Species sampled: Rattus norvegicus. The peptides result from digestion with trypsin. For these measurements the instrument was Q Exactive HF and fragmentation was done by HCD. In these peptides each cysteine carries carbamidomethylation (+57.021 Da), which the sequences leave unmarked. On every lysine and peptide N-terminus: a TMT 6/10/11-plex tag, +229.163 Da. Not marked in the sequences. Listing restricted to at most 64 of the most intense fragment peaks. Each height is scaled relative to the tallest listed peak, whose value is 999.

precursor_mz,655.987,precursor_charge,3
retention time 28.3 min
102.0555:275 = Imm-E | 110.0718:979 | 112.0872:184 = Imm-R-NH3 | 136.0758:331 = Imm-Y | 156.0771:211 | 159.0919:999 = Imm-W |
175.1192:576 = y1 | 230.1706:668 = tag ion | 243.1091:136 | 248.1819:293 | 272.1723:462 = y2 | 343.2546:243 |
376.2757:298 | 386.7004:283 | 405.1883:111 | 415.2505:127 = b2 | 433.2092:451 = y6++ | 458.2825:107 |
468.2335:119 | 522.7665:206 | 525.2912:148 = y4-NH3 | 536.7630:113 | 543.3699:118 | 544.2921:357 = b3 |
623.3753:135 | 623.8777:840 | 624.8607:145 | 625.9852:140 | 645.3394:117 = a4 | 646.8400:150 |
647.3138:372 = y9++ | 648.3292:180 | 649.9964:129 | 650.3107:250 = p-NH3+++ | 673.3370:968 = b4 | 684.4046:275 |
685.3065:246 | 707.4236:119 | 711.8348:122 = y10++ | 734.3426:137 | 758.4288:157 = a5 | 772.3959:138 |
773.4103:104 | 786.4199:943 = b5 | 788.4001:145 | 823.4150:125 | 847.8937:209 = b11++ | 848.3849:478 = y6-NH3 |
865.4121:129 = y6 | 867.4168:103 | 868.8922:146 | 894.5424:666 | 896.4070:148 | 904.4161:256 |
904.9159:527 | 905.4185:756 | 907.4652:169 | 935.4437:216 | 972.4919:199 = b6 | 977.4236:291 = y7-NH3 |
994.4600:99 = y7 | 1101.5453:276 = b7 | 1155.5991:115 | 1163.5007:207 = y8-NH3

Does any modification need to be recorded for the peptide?
None.

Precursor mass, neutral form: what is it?
M = (m/z − 1.00728) × 3 = 1964.939 Da.

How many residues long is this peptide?
Its length is 13 residues.

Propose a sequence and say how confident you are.
GQEELWEYCNRPR (secure, 99%)

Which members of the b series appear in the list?
b2, b3, b4, b5, b6, b7 and b11.

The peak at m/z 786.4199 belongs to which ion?
m/z 786.4199 is due to b5, that is, the first 5 residues (GQEEL), charge 1+.

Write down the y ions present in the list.
y1, y2, y6, y7, y9 and y10.

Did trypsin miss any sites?
No site was missed.